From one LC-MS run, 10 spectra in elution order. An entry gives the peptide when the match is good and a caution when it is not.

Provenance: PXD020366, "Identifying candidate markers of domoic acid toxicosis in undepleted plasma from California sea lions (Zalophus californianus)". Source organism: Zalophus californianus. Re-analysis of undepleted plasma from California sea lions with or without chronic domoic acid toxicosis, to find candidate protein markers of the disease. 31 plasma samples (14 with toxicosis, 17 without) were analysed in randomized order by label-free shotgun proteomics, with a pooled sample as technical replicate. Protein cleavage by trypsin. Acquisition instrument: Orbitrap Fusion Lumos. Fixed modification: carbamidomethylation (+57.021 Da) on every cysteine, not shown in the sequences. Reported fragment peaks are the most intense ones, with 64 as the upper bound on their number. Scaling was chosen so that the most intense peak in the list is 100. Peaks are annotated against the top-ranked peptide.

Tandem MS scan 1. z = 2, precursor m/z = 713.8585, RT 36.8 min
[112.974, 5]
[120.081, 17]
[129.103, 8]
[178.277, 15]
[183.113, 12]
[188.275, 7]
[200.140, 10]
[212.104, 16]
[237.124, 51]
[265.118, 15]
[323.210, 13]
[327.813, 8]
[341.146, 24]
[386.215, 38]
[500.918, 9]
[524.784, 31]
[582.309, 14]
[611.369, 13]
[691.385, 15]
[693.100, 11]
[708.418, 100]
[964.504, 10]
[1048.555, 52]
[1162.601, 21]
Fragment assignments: 386.215 y3; 611.369 y5; 708.418 y6; 1048.555 y9; 524.784 y9²⁺; 1162.601 y10; 265.118 b2; 691.385 y6-NH3; 237.124 a2; 212.104 int NP; 323.210 int PPK; 341.146 int PNE
Best candidate: TYNPNEPPKPNR [good]
Protein's organism: Zalophus californianus; Termini: one end was not made by the enzyme

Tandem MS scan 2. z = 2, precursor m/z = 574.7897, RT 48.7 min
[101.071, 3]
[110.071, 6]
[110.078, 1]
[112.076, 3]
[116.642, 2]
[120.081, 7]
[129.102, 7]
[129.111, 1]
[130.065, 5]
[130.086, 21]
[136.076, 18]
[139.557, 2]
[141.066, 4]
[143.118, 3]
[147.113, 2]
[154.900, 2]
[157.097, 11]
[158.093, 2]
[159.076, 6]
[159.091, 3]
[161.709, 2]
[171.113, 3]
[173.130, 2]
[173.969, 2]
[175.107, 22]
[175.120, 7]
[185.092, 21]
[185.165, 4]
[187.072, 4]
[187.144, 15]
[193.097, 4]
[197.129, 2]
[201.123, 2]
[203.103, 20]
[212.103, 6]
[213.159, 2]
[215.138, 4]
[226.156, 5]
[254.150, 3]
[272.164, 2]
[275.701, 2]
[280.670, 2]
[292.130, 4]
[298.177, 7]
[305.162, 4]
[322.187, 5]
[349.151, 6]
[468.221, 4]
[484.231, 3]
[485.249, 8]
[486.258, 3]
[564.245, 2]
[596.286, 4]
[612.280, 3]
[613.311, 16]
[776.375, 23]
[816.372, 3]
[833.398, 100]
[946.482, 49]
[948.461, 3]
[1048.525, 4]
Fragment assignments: 175.120 y1; 322.187 y2; 485.249 y3; 613.311 y4; 776.375 y5; 833.398 y6; 946.482 y7; 203.103 b2; 158.093 y1-NH3; 305.162 y2-NH3; 468.221 y3-NH3; 596.286 y4-NH3; 816.372 y6-NH3; 185.092 b2-H2O; 298.177 b3-H2O; 175.107 a2; 143.118 int IG-CO; 171.113 int IG; 187.144 int TI-CO; 197.129 int TI-H2O; 215.138 int TI; 292.130 int YQ; 349.151 int GYQ; 101.071 Q immonium; 120.081 F immonium; 136.076 Y immonium
Best candidate: TTIGYQYFR [firm]
Protein's organism: Zalophus californianus; Termini: one end was not made by the enzyme

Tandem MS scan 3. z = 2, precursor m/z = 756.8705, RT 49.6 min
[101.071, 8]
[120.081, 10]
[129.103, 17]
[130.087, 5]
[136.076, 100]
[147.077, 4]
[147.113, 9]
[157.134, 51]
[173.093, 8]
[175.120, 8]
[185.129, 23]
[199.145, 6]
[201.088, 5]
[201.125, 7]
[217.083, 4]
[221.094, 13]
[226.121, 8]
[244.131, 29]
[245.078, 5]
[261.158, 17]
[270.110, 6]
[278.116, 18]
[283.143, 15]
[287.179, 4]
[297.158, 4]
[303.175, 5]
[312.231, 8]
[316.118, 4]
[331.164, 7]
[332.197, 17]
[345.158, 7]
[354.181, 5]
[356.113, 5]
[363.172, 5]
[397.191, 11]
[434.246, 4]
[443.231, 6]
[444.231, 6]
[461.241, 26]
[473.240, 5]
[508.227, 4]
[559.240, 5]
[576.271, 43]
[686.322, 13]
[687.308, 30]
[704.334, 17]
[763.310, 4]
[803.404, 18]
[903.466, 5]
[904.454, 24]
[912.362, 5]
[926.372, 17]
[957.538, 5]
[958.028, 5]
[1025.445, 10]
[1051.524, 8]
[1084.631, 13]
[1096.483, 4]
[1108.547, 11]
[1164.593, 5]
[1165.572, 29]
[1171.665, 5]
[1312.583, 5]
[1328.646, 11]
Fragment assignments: 147.113 y1; 261.158 y2; 332.197 y3; 461.241 y4; 576.271 y5; 704.334 y6; 803.404 y7; 904.454 y8; 1051.524 y9; 1108.547 y10; 1165.572 y11; 1328.646 y12; 185.129 b2; 129.103 y1-H2O; 130.087 y1-NH3; 244.131 y2-NH3; 443.231 y4-H2O; 559.240 y5-NH3; 686.322 y6-H2O; 687.308 y6-NH3; 444.231 b5-H2O; 157.134 a2; 173.093 int EA-CO; 201.088 int EA; 201.125 int TV; 217.083 int N(deam)E-CO; 221.094 int YG; 245.078 int N(deam)E; 278.116 int YGG; 316.118 int N(deam)EA; 363.172 int GGFT; 101.071 Q immonium; 120.081 F immonium; 136.076 Y immonium
Best candidate: ALYGGFTVQN(deam)EANK [firm]
Protein's organism: Zalophus californianus

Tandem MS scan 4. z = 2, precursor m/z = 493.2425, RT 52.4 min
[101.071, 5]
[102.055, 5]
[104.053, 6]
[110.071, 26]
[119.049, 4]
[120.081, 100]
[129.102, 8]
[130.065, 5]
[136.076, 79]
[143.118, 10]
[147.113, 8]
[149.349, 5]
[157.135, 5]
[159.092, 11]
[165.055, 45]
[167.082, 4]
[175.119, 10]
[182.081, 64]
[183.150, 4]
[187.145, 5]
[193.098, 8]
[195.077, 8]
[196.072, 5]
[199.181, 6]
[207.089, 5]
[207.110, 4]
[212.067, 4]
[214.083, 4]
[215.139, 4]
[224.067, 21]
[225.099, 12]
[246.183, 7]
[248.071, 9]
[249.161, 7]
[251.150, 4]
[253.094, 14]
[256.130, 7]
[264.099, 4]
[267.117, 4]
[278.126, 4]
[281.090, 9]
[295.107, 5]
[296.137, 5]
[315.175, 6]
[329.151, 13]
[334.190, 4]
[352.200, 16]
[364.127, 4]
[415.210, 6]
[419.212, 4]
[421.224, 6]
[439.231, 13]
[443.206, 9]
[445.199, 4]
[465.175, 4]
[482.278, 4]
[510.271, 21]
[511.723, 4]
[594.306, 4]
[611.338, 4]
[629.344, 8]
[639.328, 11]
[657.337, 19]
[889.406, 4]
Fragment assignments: 182.081 y1; 329.151 y2; 215.139 b2; 352.200 b3; 439.231 b4; 510.271 b5; 657.337 b6; 334.190 b3-H2O; 421.224 b4-H2O; 639.328 b6-H2O; 187.145 a2; 629.344 a6; 207.089 int HS-H2O; 225.099 int HS; 251.150 int IH; 278.126 int HSA-H2O; 296.137 int HSA; 443.206 int HSAF; 110.071 H immonium; 120.081 F immonium; 136.076 Y immonium
Best candidate: TIHSAFFY [firm]
Protein's organism: Zalophus californianus; Termini: one end was not made by the enzyme

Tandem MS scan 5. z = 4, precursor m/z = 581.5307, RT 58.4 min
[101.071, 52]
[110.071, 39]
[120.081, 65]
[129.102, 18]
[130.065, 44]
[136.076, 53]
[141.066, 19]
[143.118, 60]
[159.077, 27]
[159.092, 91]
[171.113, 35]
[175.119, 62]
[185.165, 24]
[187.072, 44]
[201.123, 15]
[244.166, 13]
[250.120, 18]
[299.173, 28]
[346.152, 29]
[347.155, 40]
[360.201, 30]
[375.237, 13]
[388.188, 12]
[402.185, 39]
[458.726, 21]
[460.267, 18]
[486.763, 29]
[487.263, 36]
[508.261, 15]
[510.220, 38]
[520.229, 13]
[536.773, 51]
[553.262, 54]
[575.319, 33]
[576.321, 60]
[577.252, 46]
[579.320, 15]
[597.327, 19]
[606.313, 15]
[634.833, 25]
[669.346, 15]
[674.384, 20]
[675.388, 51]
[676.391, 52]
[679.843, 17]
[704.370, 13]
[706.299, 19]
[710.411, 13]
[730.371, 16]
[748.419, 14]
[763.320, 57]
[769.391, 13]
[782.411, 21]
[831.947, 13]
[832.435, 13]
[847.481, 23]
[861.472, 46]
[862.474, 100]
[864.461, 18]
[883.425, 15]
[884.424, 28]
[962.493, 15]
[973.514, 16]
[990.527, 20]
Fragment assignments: 175.119 y1; 360.201 y3; 520.229 y4; 577.252 y5; 706.299 y6; 763.320 y7; 402.185 b6²⁺; 458.726 b7²⁺; 508.261 b8²⁺; 536.773 b9²⁺; 634.833 b11-H2O²⁺; 101.071 Q immonium; 110.071 H immonium; 159.092 W immonium
Best candidate: HNEVWHLVGITSWGEGCGQR with an M+1 precursor [good]
Protein's organism: Zalophus californianus

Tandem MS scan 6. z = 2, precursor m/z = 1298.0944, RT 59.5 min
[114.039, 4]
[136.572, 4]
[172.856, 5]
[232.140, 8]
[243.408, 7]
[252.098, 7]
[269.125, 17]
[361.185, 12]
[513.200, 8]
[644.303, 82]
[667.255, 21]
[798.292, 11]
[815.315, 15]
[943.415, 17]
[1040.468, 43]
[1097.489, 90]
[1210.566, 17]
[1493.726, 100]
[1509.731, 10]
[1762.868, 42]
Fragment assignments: 232.140 y2; 361.185 y3; 644.303 y6; 943.415 y9; 1040.468 y10; 1097.489 y11; 1210.566 y12; 1493.726 y15; 1762.868 y18; 269.125 b3; 252.098 b3-NH3; 815.315 b9-H2O
Best candidate: NGPMGTSGMP(ox)GVP(ox)GLIGPP(ox)GEPGEEGR [speculative]

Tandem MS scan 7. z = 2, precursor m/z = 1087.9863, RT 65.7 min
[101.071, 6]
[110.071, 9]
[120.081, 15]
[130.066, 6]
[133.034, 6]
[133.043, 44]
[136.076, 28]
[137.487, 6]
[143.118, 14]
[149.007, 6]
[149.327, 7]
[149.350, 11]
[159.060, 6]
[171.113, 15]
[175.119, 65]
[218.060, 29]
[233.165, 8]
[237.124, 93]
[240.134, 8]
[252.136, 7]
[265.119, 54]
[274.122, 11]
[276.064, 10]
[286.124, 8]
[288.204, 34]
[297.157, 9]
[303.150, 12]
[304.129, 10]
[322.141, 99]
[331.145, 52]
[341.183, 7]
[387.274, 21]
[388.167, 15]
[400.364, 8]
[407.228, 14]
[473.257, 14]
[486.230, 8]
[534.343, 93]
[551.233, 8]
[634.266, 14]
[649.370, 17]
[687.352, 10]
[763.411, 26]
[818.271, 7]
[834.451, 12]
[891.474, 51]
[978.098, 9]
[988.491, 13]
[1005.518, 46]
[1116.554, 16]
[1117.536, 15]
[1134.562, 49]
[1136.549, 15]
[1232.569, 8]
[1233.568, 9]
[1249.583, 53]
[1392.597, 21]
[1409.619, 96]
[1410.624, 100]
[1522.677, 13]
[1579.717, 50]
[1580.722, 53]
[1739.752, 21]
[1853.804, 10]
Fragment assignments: 175.119 y1; 288.204 y2; 387.274 y3; 534.343 y4; 649.370 y5; 763.411 y6; 834.451 y7; 891.474 y8; 1005.518 y9; 1134.562 y10; 1249.583 y11; 1409.619 y12; 1579.717 y14; 1739.752 y15; 265.119 b2; 322.141 b3; 988.491 y9-NH3; 1116.554 y10-H2O; 1117.536 y10-NH3; 1232.569 y11-NH3; 1392.597 y12-NH3; 304.129 b3-H2O; 634.266 b6-H2O; 237.124 a2; 143.118 int GL-CO; 171.113 int GL; 218.060 int CG; 274.122 int LC; 276.064 int CD; 331.145 int GLC; 388.167 int GLCG; 120.081 F immonium; 133.043 C(cam) immonium; 136.076 Y immonium; 1233.568 y11-NH3 13C; 1410.624 y12 13C; 1580.722 y14 13C
Best candidate: TYGLCGICDENGANDFVLR with an M+1 precursor [firm]
Protein's organism: Zalophus californianus

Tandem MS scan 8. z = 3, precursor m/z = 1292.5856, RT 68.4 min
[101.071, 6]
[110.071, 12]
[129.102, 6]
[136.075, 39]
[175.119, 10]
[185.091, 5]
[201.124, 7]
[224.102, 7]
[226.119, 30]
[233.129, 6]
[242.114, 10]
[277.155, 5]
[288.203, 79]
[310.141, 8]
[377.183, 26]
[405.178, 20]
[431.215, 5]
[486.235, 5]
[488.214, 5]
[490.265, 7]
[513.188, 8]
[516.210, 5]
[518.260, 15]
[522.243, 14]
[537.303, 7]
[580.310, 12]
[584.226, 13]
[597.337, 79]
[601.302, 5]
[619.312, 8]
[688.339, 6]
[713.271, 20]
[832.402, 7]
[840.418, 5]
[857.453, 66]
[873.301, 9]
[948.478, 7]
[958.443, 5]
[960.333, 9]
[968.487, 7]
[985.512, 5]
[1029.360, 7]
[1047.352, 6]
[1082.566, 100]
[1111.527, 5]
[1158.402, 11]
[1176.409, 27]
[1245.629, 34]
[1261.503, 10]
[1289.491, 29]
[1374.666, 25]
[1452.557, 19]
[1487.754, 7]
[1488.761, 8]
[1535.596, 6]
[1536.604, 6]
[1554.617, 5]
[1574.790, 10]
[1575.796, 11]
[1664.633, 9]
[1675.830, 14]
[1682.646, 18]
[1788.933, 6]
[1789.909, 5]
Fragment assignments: 175.119 y1; 288.203 y2; 597.337 y5; 857.453 y7; 985.512 y8; 1082.566 y9; 1245.629 y10; 1374.666 y11; 1487.754 y12; 1574.790 y13; 1675.830 y14; 1788.933 y15; 513.188 b4; 584.226 b5; 713.271 b6; 873.301 b7; 960.333 b8; 1176.409 b10; 1289.491 b11; 1452.557 b12; 1682.646 b14; 580.310 y5-NH3; 968.487 y8-NH3; 1029.360 b9-H2O; 1158.402 b10-H2O; 1535.596 b13-H2O; 1664.633 b14-H2O; 1261.503 a11; 185.091 int PS; 201.124 int SL; 224.102 int PSG-H2O; 226.119 int PQ; 242.114 int PSG; 277.155 int LY; 310.141 int PPD; 405.178 int PSGY; 431.215 int TSLE; 486.235 int YPQP; 518.260 int PSGYI; 619.312 int PSGYIT; 101.071 Q immonium; 110.071 H immonium; 136.075 Y immonium; 1488.761 y12 13C; 1536.604 b13-H2O 13C; 1575.796 y13 13C
Best candidate: HSCQAECSSELYTEPSGYITSLEYPQPYPPDLR with an M+1 precursor [firm]
Protein's organism: Zalophus californianus

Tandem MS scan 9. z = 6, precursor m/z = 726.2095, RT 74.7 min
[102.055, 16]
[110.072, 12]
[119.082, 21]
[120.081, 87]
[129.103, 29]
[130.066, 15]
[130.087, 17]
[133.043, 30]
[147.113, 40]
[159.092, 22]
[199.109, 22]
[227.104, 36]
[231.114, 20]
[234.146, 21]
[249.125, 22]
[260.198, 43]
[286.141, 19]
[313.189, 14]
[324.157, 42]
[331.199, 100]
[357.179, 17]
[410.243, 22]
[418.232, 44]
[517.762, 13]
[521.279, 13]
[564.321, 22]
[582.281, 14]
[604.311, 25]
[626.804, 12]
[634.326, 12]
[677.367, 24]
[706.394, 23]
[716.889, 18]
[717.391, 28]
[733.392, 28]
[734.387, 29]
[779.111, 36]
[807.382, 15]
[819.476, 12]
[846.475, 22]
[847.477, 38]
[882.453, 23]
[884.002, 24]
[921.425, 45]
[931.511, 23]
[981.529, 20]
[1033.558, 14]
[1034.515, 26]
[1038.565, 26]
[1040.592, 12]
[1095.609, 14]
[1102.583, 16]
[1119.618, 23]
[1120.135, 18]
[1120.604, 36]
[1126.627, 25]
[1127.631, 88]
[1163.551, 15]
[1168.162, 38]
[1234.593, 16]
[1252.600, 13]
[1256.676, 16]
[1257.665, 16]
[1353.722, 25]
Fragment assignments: 147.113 y1; 260.198 y2; 884.002 y14²⁺; 1040.592 y17²⁺; 1168.162 y20²⁺; 779.111 y20³⁺; 1252.600 b12; 626.804 b12²⁺; 129.103 y1-H2O; 130.087 y1-NH3; 807.382 b8-H2O; 921.425 b9-H2O; 1034.515 b10-H2O; 517.762 b10-H2O²⁺; 1163.551 b11-H2O; 582.281 b11-H2O²⁺; 1234.593 b12-H2O; 102.055 a1; 249.125 a2; 286.141 int AVD; 357.179 int NLE; 110.072 H immonium; 120.081 F immonium; 133.043 C(cam) immonium; 159.092 W immonium
Best candidate: EFGSPHGINLEAVDAAFTCPGTSLLHIMAGRKLWWLDLK with an M+1 precursor [tentative]

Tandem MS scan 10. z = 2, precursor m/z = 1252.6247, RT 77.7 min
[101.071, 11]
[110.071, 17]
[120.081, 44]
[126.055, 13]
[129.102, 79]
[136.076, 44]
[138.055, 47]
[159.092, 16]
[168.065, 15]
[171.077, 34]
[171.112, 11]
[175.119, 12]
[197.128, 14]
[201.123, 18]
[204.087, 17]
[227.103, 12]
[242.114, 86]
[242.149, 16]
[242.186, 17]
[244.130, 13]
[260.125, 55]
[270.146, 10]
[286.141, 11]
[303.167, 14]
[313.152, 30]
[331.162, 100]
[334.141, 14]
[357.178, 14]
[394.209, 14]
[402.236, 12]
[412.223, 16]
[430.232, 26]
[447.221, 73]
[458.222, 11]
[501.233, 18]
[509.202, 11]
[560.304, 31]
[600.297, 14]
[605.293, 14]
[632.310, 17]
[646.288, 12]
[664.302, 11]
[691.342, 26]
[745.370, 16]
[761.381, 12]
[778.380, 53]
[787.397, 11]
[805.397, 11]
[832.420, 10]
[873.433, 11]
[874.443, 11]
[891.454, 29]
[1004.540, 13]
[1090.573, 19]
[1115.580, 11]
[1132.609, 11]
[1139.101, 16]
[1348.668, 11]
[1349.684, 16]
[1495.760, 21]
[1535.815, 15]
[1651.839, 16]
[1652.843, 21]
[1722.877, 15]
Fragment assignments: 447.221 y4; 560.304 y5; 691.342 y6; 778.380 y7; 891.454 y8; 1004.540 y9; 1132.609 y10; 1348.668 y12; 1495.760 y13; 1651.839 y15; 1722.877 y16; 260.125 b3; 331.162 b4; 430.232 b5; 874.443 y8-NH3; 1115.580 y10-NH3; 171.077 b2-H2O; 242.114 b3-H2O; 313.152 b4-H2O; 412.223 b5-H2O; 600.297 b7-H2O; 303.167 a4; 402.236 a5; 171.112 int AV; 201.123 int LS; 242.149 int QL; 242.186 int LK; 244.130 int TAA; 357.178 int DQL; 458.222 int TDQL; 101.071 Q immonium; 120.081 F immonium; 136.076 Y immonium; 1652.843 y15 13C
Best candidate: STAAVSTYAGVFTDQLLSMLKGDQ with an M+1 precursor [firm]
Protein's organism: Zalophus californianus